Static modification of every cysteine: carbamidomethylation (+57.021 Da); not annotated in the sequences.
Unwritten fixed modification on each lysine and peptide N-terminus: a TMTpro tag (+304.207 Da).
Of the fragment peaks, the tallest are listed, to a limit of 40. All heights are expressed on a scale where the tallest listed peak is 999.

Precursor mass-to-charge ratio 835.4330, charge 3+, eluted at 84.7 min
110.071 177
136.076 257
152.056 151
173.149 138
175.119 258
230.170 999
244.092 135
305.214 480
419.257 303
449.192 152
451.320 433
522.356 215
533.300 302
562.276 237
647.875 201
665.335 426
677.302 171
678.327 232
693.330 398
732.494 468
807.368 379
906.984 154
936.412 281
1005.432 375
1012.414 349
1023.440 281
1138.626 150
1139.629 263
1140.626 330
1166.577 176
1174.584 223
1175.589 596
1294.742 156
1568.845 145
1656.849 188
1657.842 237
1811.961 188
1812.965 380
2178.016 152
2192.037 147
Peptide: NNCPFSADENYRPLAK
Match probability: 90%
Next best: none
PTMs: only the fixed ones
Molecular formula: C97[13C]14H172N26[15N]4O33S
Theoretical neutral mass: 2503.2775 Da
Bonds covered: 7 of 15
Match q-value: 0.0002
Precursor neutral mass: 2503.277 Da
Residues the ladder does not order: P4-D8, E9-R12, P13-L14
Fragment annotation:
110.071 177 ?
136.076 257 imm(Y)
152.056 151 ?
173.149 138 ?
175.119 258 ?
230.170 999 ?
244.092 135 ?
305.214 480 intact tag
419.257 303 b1+
449.192 152 ?
451.320 433 y1+
522.356 215 y2+
533.300 302 b2+
562.276 237 ?
647.875 201 y8++
665.335 426 a3+
677.302 171 ?
678.327 232 ?
693.330 398 b3+
732.494 468 y4+
807.368 379 ?
906.984 154 ?
936.412 281 ?
1005.432 375 ?
1012.414 349 ?
1023.440 281 ?
1138.626 150 ?
1139.629 263 ?
1140.626 330 ?
1166.577 176 ?
1174.584 223 ?
1175.589 596 ?
1294.742 156 y8+
1568.845 145 ?
1656.849 188 ?
1657.842 237 ?
1811.961 188 y13+
1812.965 380 y13+ isotope
2178.016 152 ?
2192.037 147 ?

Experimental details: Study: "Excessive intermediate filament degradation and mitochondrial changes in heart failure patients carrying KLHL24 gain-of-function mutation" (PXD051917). Sampled organism(s): Homo sapiens. The digesting enzyme was trypsin. How were the spectra acquired? On Orbitrap Exploris 480, using HCD.